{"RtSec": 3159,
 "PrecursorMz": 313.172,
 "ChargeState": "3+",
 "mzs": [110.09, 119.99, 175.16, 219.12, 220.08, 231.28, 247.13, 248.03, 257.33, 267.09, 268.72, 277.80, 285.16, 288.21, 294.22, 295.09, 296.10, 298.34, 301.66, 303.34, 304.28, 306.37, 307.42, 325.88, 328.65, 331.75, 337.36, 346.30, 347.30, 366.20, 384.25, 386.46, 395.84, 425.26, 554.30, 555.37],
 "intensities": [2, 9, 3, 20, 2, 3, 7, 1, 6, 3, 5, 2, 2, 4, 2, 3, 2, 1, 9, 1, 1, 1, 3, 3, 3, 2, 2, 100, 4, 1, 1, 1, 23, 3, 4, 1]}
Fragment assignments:
* 175.16 = y(1) +R
* 288.21 = y(2) +I
* 425.26 = y(3) +H
* 554.30 = y(4) +E
* 277.80 = y(4)²⁺
* 346.30 = y(5)²⁺ +H
* 395.84 = y(6)²⁺ +V
* 247.13 = b(2) +FV
* 257.33 = b(4)²⁺ +HE
* 325.88 = b(5)²⁺ +H
* 268.72 = y(4)-H2O²⁺
* 219.12 = a(2)
* 119.99 = Imm-F
* 555.37 = y(4) M+1
Interpretation: FVHEHIR
How sure: 99%
Modifications: none
Molecular formula: C43H64N14O10
Monoisotopic mass: 936.4930 Da
Measured neutral mass: 936.494 Da
Order taken from the database: none

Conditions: Organism: Lathyrus oleraceus. Sample conditions: strain: k-3358 (low responsive); material: root; treatment: Rhizobium leguminosarum bv. viciae RCAM 1026 + arbuscular mycorrhizal fungi; time: 4 weeks growth; medium: non-sterile soil. The digesting enzyme was trypsin. Acquisition details: instrument LTQ Orbitrap, fragmentation CID. Expect fragment mass errors of up to 0.5 m/z.